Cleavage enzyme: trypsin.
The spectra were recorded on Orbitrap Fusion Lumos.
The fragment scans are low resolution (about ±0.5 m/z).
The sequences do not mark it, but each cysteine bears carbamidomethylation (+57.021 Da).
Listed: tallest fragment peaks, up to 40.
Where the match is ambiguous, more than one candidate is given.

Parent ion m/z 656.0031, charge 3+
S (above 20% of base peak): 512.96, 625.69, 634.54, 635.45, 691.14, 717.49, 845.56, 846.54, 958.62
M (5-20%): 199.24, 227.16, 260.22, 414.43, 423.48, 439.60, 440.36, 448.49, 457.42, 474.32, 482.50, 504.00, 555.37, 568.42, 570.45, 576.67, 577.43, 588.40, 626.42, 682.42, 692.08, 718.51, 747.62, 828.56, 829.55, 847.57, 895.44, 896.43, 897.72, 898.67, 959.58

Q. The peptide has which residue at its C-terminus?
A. Lysine, symbol K.

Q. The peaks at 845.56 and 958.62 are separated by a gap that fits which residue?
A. Gap of 113.06 observed, consistent with residue mass 113.08 for leucine or isoleucine (L/I).

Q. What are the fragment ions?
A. 260.22 y2 +LK, 474.32 y4 +TI, 588.40 y5 +N, 717.49 y6 +E, 845.56 y7 +Q, 423.48 y7 2+, 958.62 y8 +L, 895.44 b8, 448.49 b8 2+, 625.69 b11 2+ +ILQ, 570.45 y5-H2O, 718.51 y6 isotope, 846.54 y7 isotope, 959.58 y8 isotope

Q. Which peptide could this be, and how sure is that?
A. GHNQSQQDILQENTILK 0.99